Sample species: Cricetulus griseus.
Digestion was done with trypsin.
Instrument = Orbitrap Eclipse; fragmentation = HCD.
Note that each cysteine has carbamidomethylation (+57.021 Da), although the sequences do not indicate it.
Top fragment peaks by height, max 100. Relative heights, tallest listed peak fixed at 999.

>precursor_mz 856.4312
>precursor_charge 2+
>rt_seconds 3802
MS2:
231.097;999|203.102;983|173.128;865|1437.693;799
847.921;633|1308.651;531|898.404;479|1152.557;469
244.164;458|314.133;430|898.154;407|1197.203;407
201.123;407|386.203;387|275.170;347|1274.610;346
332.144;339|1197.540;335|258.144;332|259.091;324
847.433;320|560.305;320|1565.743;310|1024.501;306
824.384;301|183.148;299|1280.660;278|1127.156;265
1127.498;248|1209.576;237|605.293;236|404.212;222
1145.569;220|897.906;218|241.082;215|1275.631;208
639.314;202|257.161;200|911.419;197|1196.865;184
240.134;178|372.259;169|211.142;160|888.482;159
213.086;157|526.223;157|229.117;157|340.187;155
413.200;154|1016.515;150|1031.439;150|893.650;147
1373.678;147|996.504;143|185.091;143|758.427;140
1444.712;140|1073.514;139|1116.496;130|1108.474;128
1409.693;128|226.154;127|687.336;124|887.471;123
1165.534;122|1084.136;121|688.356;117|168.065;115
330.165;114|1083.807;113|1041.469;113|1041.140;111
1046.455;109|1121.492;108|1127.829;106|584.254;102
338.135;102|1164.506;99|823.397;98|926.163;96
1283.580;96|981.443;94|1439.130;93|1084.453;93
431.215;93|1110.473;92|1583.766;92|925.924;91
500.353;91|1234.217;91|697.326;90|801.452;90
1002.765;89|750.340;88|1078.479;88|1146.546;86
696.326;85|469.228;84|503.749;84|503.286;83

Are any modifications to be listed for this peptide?
Yes, the peptide carries cyclisation to pyroglutamate on the N-terminus.

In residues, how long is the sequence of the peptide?
A total of 15 residues.

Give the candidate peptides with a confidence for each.
[Gln->pyro-Glu]-QREELGQSLQGVEQK
Certainty: very strong

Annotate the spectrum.
- 275.170: y2
- 404.212: y3
- 503.286: y4
- 560.305: y5
- 688.356: y6
- 801.452: y7
- 888.482: y8
- 1444.712: y13
- 526.223: b4
- 639.314: b5
- 696.326: b6
- 824.384: b7
- 911.419: b8
- 1024.501: b9
- 1152.557: b10
- 1209.576: b11
- 605.293: b11²⁺
- 1308.651: b12
- 1437.693: b13
- 1565.743: b14
- 257.161: y2-H2O
- 258.144: y2-NH3
- 386.203: y3-H2O
- 503.749: b9-H2O²⁺
- 996.504: a9
- 1280.660: a12
- 1409.693: a13
- 847.433: prec-H2O²⁺
- 847.921: prec-NH3²⁺